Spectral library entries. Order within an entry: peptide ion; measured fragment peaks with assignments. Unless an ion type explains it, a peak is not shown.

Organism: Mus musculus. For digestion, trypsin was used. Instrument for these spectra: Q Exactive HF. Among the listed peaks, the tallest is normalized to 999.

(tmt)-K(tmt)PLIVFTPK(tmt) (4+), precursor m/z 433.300
120.081 777 (immonium F)
211.144 50 (PL internal)
230.171 470 (cleaved tag)
237.168 221 (y2++)
294.218 131 (b1++)
342.744 76 (b2++)
376.276 536 (y1)
399.287 950 (b3++)
455.829 999 (b4++)
473.329 812 (y2)
505.363 397 (b5++)
574.378 32 (y3)
578.898 35 (b6++)
587.430 117 (b1)
797.566 68 (b3)
910.651 72 (b4)
1009.718 31 (b5)
Posterior probability: 0.90

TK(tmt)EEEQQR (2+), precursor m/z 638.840
101.072 212 (immonium Q)
102.056 232 (immonium E)
112.088 202 (immonium R-NH3)
158.093 344 (y1-NH3)
175.119 999 (y1)
230.171 603 (cleaved tag)
286.152 215 (y2-NH3)
303.178 106 (y2)
431.237 340 (y3)
459.314 387 (b2)
560.280 315 (y4)
560.361 116 (a3)
588.359 293 (b3)
689.323 271 (y5)
689.404 157 (a4)
717.399 348 (b4)
818.366 114 (y6)
818.449 136 (a5)
846.444 311 (b5)
974.505 137 (b6)
Posterior probability: 0.99

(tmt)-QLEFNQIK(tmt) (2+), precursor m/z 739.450
101.072 36 (immonium Q)
120.081 49 (immonium F)
230.171 999 (cleaved tag)
243.135 28 (LE internal)
262.120 41 (FN internal)
330.234 209 (a1)
358.229 478 (b1)
376.276 369 (y1)
390.178 41 (FNQ internal)
443.318 60 (a2)
471.314 168 (b2)
489.361 136 (y2)
572.362 75 (a3)
600.355 309 (b3)
617.420 72 (y3)
719.431 43 (a4)
731.464 83 (y4)
747.425 92 (b4)
861.466 147 (b5)
961.533 62 (a6)
989.527 129 (b6)
1007.574 52 (y6)
1102.610 35 (b7)
1120.663 55 (y7)
Posterior probability: 0.90